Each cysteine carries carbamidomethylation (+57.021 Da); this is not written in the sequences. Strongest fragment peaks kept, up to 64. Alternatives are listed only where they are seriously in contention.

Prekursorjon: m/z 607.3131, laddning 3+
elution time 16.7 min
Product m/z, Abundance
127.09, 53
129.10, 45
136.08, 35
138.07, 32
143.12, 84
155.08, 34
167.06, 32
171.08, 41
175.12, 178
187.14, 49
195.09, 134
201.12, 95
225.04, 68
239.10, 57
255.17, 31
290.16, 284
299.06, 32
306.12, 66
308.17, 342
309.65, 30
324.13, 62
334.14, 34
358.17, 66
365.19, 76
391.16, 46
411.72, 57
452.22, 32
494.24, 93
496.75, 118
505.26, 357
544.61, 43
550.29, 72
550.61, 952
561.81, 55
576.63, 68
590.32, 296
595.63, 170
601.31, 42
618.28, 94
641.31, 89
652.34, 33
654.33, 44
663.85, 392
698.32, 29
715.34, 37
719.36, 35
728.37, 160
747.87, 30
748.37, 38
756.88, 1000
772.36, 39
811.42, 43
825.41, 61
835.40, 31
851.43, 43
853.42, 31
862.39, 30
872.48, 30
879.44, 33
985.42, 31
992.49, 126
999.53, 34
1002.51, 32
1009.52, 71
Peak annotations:
  175.12 y1 +R
  1009.52 y10
  505.26 y10^2+
  561.81 y11^2+ +L
  590.32 y12^2+ +G
  663.85 y13^2+ +F
  728.37 y14^2+ +E
  756.88 y15^2+ +G
  825.41 y16^2+ +H
  550.61 y16^3+
  308.17 b3 +GLH
  365.19 b4 +G
  494.24 b5 +E
  641.31 b6 +F
  698.32 b7 +G
  811.42 b8 +L
  654.33 y6-NH3
  411.72 y8-NH3^2+
  879.44 y9-NH3
  992.49 y10-NH3
  496.75 y10-NH3^2+
  719.36 y14-H2O^2+
  747.87 y15-H2O^2+
  748.37 y15-NH3^2+
  290.16 b3-H2O
  143.12 a2
  601.31 precursor-H2O^3+
  127.09 internal GP-CO
  155.08 internal GP
  171.08 internal P(ox)G
  195.09 internal HG
  306.12 internal HGE-H2O
  324.13 internal HGE
  334.14 internal GEF
  391.16 internal GEFG
Best hit: GLHGEFGLP(ox)GPAGPRGER - 40%
Observed mass: 1818.917 Da

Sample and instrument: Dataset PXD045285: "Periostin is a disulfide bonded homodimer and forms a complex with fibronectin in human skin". The sample was obtained from Homo sapiens. The protease here was trypsin. Instrument used: Orbitrap Eclipse. Fragmentation used: HCD.